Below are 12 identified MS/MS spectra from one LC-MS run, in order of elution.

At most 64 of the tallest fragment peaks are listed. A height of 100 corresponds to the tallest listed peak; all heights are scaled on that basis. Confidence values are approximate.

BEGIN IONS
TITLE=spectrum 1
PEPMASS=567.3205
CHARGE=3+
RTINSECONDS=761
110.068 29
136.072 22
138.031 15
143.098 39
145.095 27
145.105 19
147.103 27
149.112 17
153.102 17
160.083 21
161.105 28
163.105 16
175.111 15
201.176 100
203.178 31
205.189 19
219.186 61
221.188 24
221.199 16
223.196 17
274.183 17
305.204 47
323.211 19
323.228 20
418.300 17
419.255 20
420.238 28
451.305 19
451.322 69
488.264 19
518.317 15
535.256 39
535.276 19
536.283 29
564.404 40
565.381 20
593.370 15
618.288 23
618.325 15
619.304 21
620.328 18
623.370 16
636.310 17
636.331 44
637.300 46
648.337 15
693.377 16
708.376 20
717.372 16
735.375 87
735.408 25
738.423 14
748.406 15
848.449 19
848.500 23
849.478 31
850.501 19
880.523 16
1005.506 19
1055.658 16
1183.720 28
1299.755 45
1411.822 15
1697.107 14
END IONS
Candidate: (+304.21)-GGVTEEQMLK(+304.21)
Chance of being right: 0.90
Precursor neutral mass: 1698.940 Da
Order not shown by the fragments: G1-G2, T4-E5, E6-Q7
Identified fragments: 419.255 b2+; 451.322 y1+; 518.317 b3+; 564.404 y2+; 748.406 b5+; 1005.506 b7+

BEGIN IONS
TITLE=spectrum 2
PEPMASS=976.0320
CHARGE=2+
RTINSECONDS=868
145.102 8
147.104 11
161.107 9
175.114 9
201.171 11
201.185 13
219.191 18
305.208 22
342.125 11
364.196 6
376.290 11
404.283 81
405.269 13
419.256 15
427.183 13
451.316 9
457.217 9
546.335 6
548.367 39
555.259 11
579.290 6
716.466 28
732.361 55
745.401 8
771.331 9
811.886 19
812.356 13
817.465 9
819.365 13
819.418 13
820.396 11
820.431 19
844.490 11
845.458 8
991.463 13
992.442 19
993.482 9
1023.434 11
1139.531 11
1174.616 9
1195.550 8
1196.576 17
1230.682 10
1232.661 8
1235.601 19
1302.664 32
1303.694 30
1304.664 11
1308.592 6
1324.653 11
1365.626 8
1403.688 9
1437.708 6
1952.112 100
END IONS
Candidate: (+304.21)-NMEDNDIVPAPK(+304.21)
Chance of being right: 0.90
Precursor neutral mass: 1950.049 Da
Order not shown by the fragments: M2-D6, I7-V8, P9-A10
Identified fragments: 419.256 b1+; 451.316 y1+; 548.367 y2+; 716.466 y4+; 1023.434 b6+; 1235.601 b8+; 1403.688 b10+

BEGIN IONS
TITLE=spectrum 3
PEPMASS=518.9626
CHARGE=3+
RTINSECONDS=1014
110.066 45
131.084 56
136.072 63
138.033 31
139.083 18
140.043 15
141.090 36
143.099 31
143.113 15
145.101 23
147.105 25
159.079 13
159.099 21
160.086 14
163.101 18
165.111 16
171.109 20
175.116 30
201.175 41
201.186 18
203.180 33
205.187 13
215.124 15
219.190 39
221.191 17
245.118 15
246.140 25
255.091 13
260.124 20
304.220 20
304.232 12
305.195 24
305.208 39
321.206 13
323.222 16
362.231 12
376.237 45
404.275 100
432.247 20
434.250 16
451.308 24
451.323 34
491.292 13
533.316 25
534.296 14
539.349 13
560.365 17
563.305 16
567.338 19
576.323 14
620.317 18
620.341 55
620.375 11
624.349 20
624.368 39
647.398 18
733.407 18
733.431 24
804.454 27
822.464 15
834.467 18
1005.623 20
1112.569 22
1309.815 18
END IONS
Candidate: (+304.21)-VYGPTLSTAVSR
Chance of being right: 0.99
Precursor neutral mass: 1553.866 Da
Order not shown by the fragments: S7-S11
Identified fragments: 175.116 y1+; 260.124 internal STA; 404.275 b1+; 539.349 a2+; 567.338 b2+; 620.341 y6+; 624.368 b3+; 733.431 y7+; 804.454 b5-H2O+; 822.464 b5+; 834.467 y8+

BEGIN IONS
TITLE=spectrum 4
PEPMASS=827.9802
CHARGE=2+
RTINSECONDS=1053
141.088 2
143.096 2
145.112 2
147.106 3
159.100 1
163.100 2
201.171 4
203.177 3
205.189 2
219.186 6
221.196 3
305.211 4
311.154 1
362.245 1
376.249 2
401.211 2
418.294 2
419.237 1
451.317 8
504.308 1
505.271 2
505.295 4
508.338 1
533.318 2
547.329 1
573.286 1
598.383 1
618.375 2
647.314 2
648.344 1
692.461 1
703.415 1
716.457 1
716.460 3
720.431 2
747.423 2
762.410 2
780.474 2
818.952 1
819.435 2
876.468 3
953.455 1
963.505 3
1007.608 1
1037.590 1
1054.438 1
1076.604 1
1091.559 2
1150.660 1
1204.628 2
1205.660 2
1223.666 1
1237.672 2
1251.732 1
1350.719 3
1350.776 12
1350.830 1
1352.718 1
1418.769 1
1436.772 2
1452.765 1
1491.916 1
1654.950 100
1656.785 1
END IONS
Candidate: (+304.21)-AELEESLQK(+304.21)
Chance of being right: 0.90
Precursor neutral mass: 1653.946 Da
Order not shown by the fragments: L7-Q8
Identified fragments: 305.211 whole tag; 376.249 b1+; 451.317 y1+; 505.295 b2+; 618.375 b3+; 692.461 y3+; 747.423 b4+; 876.468 b5+; 963.505 b6+; 1037.590 y6+; 1150.660 y7+; 1204.628 b8+; 1654.950 p+

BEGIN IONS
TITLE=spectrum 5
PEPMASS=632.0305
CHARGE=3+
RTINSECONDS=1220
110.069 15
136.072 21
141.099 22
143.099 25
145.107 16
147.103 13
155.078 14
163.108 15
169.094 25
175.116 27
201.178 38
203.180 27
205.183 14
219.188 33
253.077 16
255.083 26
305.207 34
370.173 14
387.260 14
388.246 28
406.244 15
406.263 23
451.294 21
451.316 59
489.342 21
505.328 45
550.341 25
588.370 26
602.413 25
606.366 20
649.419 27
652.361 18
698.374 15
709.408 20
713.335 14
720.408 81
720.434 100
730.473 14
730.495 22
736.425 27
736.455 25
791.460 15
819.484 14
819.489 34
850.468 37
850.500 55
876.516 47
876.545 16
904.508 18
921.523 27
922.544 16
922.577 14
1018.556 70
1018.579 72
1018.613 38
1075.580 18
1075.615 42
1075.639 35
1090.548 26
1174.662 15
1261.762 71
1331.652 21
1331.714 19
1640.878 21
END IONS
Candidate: (+304.21)-TVTNVGPANSVYIVR
Chance of being right: 0.99
Precursor neutral mass: 1893.070 Da
Order not shown by the fragments: S10-V11, Y12-V14
Identified fragments: 175.116 y1+; 370.173 internal PANS; 406.263 b1+; 505.328 b2+; 550.341 y4+; 588.370 b3-H2O+; 606.366 b3+; 720.408 b4+; 736.425 y6+; 819.489 b5+; 850.468 y7+; 876.516 b6+; 921.523 y8+; 1018.579 y9+; 1075.580 y10+; 1174.662 y11+

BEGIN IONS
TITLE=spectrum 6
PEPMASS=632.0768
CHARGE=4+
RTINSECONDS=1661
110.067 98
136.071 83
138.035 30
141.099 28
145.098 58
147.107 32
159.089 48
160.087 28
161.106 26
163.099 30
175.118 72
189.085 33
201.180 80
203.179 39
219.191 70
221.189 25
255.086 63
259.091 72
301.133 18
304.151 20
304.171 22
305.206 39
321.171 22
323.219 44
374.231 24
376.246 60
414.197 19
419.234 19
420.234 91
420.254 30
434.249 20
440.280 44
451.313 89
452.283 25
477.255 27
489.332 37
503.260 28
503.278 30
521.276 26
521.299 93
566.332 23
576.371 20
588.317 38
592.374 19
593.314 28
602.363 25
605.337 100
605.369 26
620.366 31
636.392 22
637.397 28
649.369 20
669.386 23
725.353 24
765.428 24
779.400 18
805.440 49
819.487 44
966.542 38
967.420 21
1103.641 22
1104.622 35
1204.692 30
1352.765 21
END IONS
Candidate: (+304.21)-DTVGQYESHTHFTLPGLYR
Chance of being right: 0.90
Precursor neutral mass: 2524.278 Da
Order not shown by the fragments: T2-V3, G4-Q5, E7-H11, T13-L14, P15-Y18
Identified fragments: 175.118 y1+; 420.234 b1+; 503.278 b2-H2O+; 588.317 y5-NH3+; 605.337 y5+; 620.366 b3+; 779.400 y13++; 805.440 b5+; 819.487 y7+; 966.542 y8+

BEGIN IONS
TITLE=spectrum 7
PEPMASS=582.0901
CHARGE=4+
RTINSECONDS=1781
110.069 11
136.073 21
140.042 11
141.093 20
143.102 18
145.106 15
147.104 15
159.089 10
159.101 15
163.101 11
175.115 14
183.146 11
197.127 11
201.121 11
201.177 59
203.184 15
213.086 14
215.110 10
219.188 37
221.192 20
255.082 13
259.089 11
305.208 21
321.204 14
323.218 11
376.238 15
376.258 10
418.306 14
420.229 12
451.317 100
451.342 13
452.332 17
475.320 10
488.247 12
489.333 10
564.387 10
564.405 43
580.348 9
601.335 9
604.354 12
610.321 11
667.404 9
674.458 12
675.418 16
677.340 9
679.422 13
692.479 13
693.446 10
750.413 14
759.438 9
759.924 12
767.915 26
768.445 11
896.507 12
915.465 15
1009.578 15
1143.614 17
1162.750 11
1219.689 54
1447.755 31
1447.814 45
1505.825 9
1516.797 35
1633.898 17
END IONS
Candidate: (+304.21)-ATLNRFPDIDSVQLK(+304.21)
Chance of being right: 0.90
Precursor neutral mass: 2324.331 Da
Order not shown by the fragments: T2-D8, I9-S11
Identified fragments: 376.258 b1+; 451.317 y1+; 564.405 y2+; 601.335 b8-H2O++; 674.458 y3-H2O+; 767.915 b11++; 1219.689 b8+; 1447.814 y10-H2O+; 1516.797 b11-H2O+; 1633.898 b12+

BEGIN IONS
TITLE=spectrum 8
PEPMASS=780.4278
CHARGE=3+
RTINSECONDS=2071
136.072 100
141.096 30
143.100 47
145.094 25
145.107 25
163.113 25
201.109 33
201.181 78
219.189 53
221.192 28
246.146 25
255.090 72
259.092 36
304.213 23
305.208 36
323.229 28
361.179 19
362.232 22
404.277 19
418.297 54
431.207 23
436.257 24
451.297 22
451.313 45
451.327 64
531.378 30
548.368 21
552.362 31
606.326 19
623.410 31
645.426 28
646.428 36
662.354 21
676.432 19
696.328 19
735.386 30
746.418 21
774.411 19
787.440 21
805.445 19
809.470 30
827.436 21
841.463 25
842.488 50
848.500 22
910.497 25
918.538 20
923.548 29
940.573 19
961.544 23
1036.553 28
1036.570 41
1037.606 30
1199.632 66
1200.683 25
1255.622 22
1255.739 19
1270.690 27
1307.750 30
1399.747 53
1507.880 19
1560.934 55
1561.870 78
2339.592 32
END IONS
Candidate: (+304.21)-LLNYNNYAEVSMATK(+304.21)
Chance of being right: 0.99
Precursor neutral mass: 2338.262 Da
Order not shown by the fragments: Y4-N6, E9-V10, S11-M12
Identified fragments: 418.297 b1+; 451.313 y1+; 531.378 b2+; 552.362 y2+; 623.410 y3+; 645.426 b3+; 774.411 p-H2O+++; 841.463 y5+; 1036.570 b6+; 1199.632 b7+; 1270.690 b8+; 1399.747 y10-H2O+

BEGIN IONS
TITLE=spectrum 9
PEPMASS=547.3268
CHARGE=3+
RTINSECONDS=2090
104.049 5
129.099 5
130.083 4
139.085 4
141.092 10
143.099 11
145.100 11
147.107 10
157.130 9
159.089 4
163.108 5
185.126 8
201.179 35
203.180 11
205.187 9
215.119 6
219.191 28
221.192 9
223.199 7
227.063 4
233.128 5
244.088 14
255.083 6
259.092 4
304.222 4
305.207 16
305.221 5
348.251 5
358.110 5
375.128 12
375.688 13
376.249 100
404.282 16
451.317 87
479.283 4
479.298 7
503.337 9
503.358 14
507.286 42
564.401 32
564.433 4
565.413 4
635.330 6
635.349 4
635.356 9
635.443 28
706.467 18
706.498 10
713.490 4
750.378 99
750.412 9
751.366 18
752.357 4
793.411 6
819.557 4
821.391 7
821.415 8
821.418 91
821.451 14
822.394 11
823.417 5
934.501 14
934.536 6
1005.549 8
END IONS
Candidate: (+304.21)-AMQDALAALK(+304.21)
Chance of being right: 0.99
Precursor neutral mass: 1638.959 Da
Order not shown by the fragments: none
Identified fragments: 348.251 a1+; 376.249 b1+; 451.317 y1+; 479.298 a2+; 507.286 b2+; 564.401 y2+; 635.349 b3+; 635.443 y3+; 706.467 y4+; 750.378 b4+; 819.557 y5+; 821.415 b5+; 934.501 b6+; 1005.549 b7+

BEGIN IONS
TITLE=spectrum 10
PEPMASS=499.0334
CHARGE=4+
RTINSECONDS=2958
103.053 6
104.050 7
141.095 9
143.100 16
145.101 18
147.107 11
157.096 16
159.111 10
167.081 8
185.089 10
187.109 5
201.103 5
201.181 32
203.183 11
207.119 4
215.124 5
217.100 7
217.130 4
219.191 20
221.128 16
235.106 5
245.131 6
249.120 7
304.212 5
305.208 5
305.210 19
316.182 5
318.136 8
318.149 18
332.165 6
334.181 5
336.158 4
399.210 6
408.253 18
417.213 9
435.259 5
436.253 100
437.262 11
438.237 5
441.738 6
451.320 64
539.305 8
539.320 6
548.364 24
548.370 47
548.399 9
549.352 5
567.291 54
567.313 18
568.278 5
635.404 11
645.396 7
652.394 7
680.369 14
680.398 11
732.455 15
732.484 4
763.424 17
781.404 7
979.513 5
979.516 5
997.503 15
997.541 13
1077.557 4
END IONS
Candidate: (+304.21)-MMLTFSVFPSPK(+304.21)
Chance of being right: 0.99
Precursor neutral mass: 1992.104 Da
Order not shown by the fragments: T4-F8
Identified fragments: 104.050 immonium M; 159.111 internal SV-CO; 187.109 internal SV; 235.106 internal FS; 245.131 internal ML; 305.210 whole tag; 408.253 a1+; 436.253 b1+; 451.320 y1+; 539.305 a2+; 548.370 y2+; 567.291 b2+; 635.404 y3+; 652.394 a3+; 680.369 b3+; 732.455 y4+; 763.424 b4-H2O+; 997.503 b6-H2O+

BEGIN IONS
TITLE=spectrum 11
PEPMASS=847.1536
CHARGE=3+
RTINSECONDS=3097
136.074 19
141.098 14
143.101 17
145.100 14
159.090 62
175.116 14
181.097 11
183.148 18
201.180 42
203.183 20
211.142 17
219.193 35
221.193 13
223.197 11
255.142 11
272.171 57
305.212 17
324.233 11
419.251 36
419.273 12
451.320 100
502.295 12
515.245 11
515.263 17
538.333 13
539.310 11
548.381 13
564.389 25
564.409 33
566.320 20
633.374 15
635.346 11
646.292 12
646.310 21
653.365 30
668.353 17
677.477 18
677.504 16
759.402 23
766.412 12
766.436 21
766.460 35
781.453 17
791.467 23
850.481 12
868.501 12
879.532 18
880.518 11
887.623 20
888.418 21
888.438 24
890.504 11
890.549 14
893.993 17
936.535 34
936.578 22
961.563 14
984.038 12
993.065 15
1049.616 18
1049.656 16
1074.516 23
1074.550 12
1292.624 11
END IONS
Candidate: (+304.21)-NFSLLGIGDGGDDSPLLLK(+304.21)
Chance of being right: 0.99
Precursor neutral mass: 2538.439 Da
Order not shown by the fragments: G8-S14, P15-L16
Identified fragments: 305.212 whole tag; 419.251 b1+; 451.320 y1+; 538.333 a2+; 564.409 y2+; 566.320 b2+; 635.346 b3-H2O+; 653.365 b3+; 677.477 y3+; 766.436 b4+; 879.532 b5+; 887.623 y5+; 936.535 b6+; 1049.616 b7+

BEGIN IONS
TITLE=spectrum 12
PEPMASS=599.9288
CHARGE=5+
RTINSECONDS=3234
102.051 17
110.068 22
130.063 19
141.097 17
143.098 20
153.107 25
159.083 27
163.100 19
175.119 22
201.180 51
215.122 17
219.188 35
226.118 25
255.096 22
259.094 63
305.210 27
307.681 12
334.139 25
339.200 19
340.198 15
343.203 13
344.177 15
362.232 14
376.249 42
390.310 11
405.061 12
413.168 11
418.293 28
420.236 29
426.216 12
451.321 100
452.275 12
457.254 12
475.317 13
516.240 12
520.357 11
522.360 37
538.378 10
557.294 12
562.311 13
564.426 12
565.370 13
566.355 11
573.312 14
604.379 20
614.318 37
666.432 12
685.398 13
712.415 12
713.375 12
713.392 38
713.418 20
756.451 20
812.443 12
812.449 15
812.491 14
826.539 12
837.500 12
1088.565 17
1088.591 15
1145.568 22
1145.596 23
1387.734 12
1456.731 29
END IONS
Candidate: (+304.21)-DHGVVFEGLESIVDVAGGTGMVAK(+304.21)
Chance of being right: 0.90
Precursor neutral mass: 2994.608 Da
Order not shown by the fragments: F6-E7, L9-E10, S11-V22
Identified fragments: 110.068 immonium H; 334.139 internal FEG; 420.236 b1+; 451.321 y1+; 522.360 y2+; 557.294 b2+; 614.318 b3+; 685.398 a4+; 713.392 b4+; 812.449 b5+; 1088.565 b7+; 1145.596 b8+; 1387.734 b10+; 1456.731 b11-H2O+

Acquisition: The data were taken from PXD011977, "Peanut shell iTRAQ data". Material from Arachis hypogaea was analysed. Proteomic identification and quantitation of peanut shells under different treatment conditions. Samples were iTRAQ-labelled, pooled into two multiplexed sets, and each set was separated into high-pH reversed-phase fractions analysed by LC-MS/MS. Recorded for this sample: run type: fraction series; material: shell; extract: high-pH reversed-phase peptide fraction; itraq channels: mixed treatment conditions. The digesting enzyme was trypsin. Which instrument? TripleTOF 5600.